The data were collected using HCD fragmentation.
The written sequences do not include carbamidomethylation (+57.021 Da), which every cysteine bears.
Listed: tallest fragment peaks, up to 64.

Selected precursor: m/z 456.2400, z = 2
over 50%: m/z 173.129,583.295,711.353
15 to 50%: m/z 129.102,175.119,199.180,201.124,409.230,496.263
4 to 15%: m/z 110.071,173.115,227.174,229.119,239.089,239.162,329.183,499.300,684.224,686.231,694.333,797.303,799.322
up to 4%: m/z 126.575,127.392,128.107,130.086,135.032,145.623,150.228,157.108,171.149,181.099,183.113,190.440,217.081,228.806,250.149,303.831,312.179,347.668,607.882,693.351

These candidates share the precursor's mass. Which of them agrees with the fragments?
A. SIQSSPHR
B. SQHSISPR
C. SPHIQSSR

Answer: A (SIQSSPHR). Matched b and y ions by option: 8 for A, 1 for B and 1 for C.

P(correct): 99%
Identified fragments: {"y1": 175.119, "y2": 312.179, "y3": 409.230, "y4": 496.263, "y5": 583.295, "y6": 711.353, "b2": 201.124, "b3": 329.183, "y1-H2O": 157.108, "y6-NH3": 694.333, "y6-NH3 2+": 347.668, "b2-H2O": 183.113, "a2": 173.129, "immonium H": 110.071}